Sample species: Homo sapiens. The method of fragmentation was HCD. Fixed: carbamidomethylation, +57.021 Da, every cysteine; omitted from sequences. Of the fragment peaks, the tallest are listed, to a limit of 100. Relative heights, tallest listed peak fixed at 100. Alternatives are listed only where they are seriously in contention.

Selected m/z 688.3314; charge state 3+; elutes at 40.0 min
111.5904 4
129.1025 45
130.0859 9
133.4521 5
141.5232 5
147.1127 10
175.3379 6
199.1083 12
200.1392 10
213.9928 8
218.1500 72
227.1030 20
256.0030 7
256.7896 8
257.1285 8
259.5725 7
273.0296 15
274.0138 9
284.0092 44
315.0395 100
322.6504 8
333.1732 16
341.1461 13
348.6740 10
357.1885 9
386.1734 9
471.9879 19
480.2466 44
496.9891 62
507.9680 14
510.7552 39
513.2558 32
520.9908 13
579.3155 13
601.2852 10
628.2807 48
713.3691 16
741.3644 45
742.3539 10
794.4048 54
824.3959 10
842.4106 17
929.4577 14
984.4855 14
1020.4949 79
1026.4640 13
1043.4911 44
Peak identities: 147.1127: y1 +K | 218.1500: y2 +A | 333.1732: y3 +D | 480.2466: y4 +F | 579.3155: y5 +V | 794.4048: y7 +NT | 1020.4949: y9 +PQ[Deamidated] | 510.7552: y9 2+ | 929.4577: b9 | 1043.4911: b10 +N | 129.1025: y1-H2O | 130.0859: y1-NH3 | 200.1392: y2-H2O | 1026.4640: b10-NH3 | 341.1461: int(NPQ[Deamidated])
Suggested sequence: DAAKNQVAMNPQ[Deamidated]NTVFDAK
Conf.: 0.85
Runners-up: other, 0.15
Modified residues: deamidation on Q12
Explained intensity: 44%
Bonds covered: 8 of 18
Taxon: Homo sapiens
Neutral mass: 2061.972 Da
Residues the ladder does not order: D1-M9, P11-Q12, N13-T14